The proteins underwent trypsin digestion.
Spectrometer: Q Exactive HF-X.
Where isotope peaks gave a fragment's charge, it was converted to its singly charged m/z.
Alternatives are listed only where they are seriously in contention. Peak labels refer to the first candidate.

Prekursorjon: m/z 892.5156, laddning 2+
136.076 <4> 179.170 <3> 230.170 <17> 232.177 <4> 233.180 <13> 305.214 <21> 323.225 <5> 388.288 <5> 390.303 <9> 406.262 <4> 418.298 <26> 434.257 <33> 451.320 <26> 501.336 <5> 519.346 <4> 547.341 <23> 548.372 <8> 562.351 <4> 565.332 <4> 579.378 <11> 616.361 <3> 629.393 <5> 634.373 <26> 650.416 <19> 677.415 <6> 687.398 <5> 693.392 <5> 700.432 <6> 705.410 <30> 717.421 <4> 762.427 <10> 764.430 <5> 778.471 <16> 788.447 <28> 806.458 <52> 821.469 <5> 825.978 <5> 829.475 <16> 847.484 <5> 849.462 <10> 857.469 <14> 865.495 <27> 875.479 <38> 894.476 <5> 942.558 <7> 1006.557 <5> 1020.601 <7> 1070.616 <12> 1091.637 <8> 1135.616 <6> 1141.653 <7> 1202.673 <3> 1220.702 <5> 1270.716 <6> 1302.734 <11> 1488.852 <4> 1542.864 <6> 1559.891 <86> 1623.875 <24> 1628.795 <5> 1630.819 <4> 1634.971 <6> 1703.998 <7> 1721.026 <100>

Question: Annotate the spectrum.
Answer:
451.320  y1
579.378  y2
650.416  y3
778.471  y4
1020.601  y6
1091.637  y7
418.298  b1
565.332  b2
693.392  b3
764.430  b4
1006.557  b6
562.351  y2-NH3
1202.673  y8-NH3
1302.734  y9-CH4SO
501.336  b2-CH4SO
629.393  b3-CH4SO
700.432  b4-CH4SO
829.475  b5-CH4SO
942.558  b6-CH4SO
1070.616  b7-CH4SO
1141.653  b8-CH4SO
390.303  a1
305.214  intact tag

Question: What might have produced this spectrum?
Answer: [TMTpro]-LM[Oxidation]QAELQAQK[TMTpro]
Est. probability: 99%

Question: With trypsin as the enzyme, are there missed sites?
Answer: No.

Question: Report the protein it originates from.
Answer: Pre-B-cell leukemia transcription factor-interacting protein 1 (PBXIP1, A0A9F2RAF1), residues 274 to 283.